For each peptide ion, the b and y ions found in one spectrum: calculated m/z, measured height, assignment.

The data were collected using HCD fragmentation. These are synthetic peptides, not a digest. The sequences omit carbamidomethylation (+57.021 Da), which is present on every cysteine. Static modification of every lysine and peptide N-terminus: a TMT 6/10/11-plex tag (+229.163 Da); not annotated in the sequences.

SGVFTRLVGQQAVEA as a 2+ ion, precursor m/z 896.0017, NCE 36
219.098	6 <y2>
317.202	15 <b1>
318.166	2 <y3>
374.224	13 <b2>
473.292	21 <b3>
495.800	4 <b7++>
517.262	1 <y5>
545.335	6 <b8++>
573.845	5 <b9++>
620.361	14 <b4>
637.875	20 <b10++>
701.904	94 <b11++>
721.408	6 <b5>
737.422	100 <b12++>
786.957	44 <b13++>
851.478	34 <b14++>
877.509	4 <b6>
990.593	3 <b7>
1070.595	2 <y10>
1089.662	4 <b8>
1146.683	3 <b9>
1171.643	3 <y11>
1274.742	6 <b10>
1318.711	7 <y12>
1402.800	2 <b11>
1417.780	2 <y13>
1473.838	4 <b12>
1474.801	8 <y14>

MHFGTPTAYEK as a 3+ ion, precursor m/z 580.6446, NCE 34
249.638	9 <b2++>
323.173	11 <b3++>
334.694	5 <y3++>
351.683	43 <b4++>
361.211	20 <b1>
376.276	69 <y1>
402.207	40 <b5++>
450.734	3 <b6++>
469.263	33 <y6++>
498.270	76 <b2>
501.257	14 <b7++>
505.318	91 <y2>
519.787	2 <y7++>
536.776	10 <b8++>
645.338	21 <b3>
668.382	100 <y3>
702.359	29 <b4>
739.419	75 <y4>
803.407	54 <b5>
840.466	42 <y5>
937.519	33 <y6>
1001.508	2 <b7>
1072.545	3 <b8>
1095.588	2 <y8>

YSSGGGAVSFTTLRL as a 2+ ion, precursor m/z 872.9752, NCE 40
132.102	3 <y1>
288.203	18 <y2>
393.234	55 <b1>
401.287	10 <y3>
480.266	27 <b2>
502.335	6 <y4>
567.298	18 <b3>
624.319	10 <b4>
681.341	13 <b5>
738.362	49 <b6>
750.451	6 <y6>
807.428	9 <b14++>
809.399	100 <b7>
837.483	9 <y7>
908.468	42 <b8>
936.551	4 <y8>
995.500	30 <b9>
1121.631	5 <y11>
1142.568	7 <b10>
1178.653	8 <y12>
1243.616	4 <b11>
1265.685	15 <y13>
1352.717	17 <y14>

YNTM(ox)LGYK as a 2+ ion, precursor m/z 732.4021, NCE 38
376.276	93 <y1>
393.234	93 <b1>
507.276	57 <b2>
539.339	36 <y2>
596.361	100 <y3>
608.324	52 <b3>
709.445	55 <y4>
755.360	13 <b4>
856.480	3 <y5>
868.444	4 <b5>
925.465	4 <b6>
957.528	2 <y6>
1071.571	5 <y7>
1088.528	3 <b7>

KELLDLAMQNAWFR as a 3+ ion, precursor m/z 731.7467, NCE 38
175.119	23 <y1>
294.218	3 <b1++>
322.187	5 <y2>
358.739	27 <b2++>
415.281	20 <b3++>
471.823	11 <b4++>
508.267	4 <y3>
529.337	100 <b5++>
579.304	4 <y4>
585.879	23 <b6++>
587.428	2 <b1>
621.397	32 <b7++>
686.917	8 <b8++>
693.347	7 <y5>
716.471	2 <b2>
750.947	10 <b9++>
807.968	8 <b10++>
821.405	10 <y6>
829.555	2 <b3>
843.487	7 <b11++>
942.639	1 <b4>
952.446	12 <y7>
1023.483	13 <y8>
1057.666	5 <b5>
1136.567	15 <y9>
1170.750	2 <b6>
1241.787	2 <b7>
1251.594	8 <y10>
1364.678	4 <y11>
1477.762	2 <y12>

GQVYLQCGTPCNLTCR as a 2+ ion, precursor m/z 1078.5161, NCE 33
175.119	24 <y1>
287.192	27 <b1>
335.150	11 <y2>
415.250	89 <b2>
436.197	13 <y3>
514.319	83 <b3>
549.281	9 <y4>
663.324	10 <y5>
677.382	100 <b4>
790.466	72 <b5>
823.355	8 <y6>
918.525	40 <b6>
920.408	74 <y7>
1021.455	9 <y8>
1135.577	9 <b8>
1236.624	53 <b9>
1238.507	33 <y10>
1366.566	28 <y11>
1479.650	18 <y12>
1642.714	20 <y13>

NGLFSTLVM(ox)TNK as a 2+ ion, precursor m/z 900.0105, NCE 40
344.213	51 <b1>
376.276	83 <y1>
401.235	78 <b2>
490.319	69 <y2>
514.319	100 <b3>
661.387	67 <b4>
748.419	46 <b5>
849.467	70 <b6>
962.551	56 <b7>
1061.619	55 <b8>

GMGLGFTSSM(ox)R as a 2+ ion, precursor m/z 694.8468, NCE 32
175.119	100 <y1>
287.192	38 <b1>
418.232	44 <b2>
475.254	32 <b3>
496.218	6 <y4>
588.338	53 <b4>
645.359	80 <b5>
792.428	72 <b6>
801.356	13 <y7>
893.475	61 <b7>
971.461	8 <y9>
980.507	42 <b8>
1067.539	40 <b9>
1214.575	11 <b10>

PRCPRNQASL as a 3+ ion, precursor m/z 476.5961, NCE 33
132.102	100 <y1>
219.134	86 <y2>
242.166	38 <b2++>
322.181	20 <b3++>
505.779	54 <b6++>
569.809	46 <b7++>
605.327	66 <b8++>
648.843	76 <b9++>
785.426	30 <y7>

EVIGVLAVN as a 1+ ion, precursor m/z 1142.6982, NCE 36
133.061	1 <y1>
232.129	2 <y2>
359.213	53 <b1>
458.281	62 <b2>
571.365	35 <b3>
628.387	100 <b4>
727.455	67 <b5>
840.539	42 <b6>
911.576	26 <b7>
1010.645	3 <b8>

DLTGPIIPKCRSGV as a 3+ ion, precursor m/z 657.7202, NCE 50
118.086	1 <y1>
175.108	1 <y2>
345.197	100 <b1>
418.241	3 <y4>
458.281	25 <b2>
516.795	2 <y7++>
559.329	21 <b3>
573.337	2 <y8++>
578.271	3 <y5>
616.350	63 <b4>
713.403	8 <b5>
826.487	5 <b6>
935.529	1 <y6>
1032.582	8 <y7>
1145.666	1 <y8>

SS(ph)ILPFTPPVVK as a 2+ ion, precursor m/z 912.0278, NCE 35
317.202	17 <b1>
376.276	42 <y1>
475.344	22 <y2>
484.201	11 <b2>
557.347	2 <y8++>
574.413	4 <y3>
597.285	8 <b3>
671.465	14 <y4>
710.369	41 <b4>
768.518	100 <y5>
869.566	14 <y6>
954.490	2 <b6>
1016.634	3 <y7>
1113.687	54 <y8>
1226.771	10 <y9>
1339.855	2 <y10>
1447.780	2 <b11>

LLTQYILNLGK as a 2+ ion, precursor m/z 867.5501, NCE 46
343.254	100 <b1>
376.276	18 <y1>
433.297	33 <y2>
456.338	54 <b2>
546.381	17 <y3>
557.386	35 <b3>
660.424	15 <y4>
685.445	53 <b4>
773.508	12 <y5>
848.508	34 <b5>
886.592	3 <y6>
961.592	11 <b6>
1049.656	2 <y7>
1074.676	3 <b7>
1188.719	2 <b8>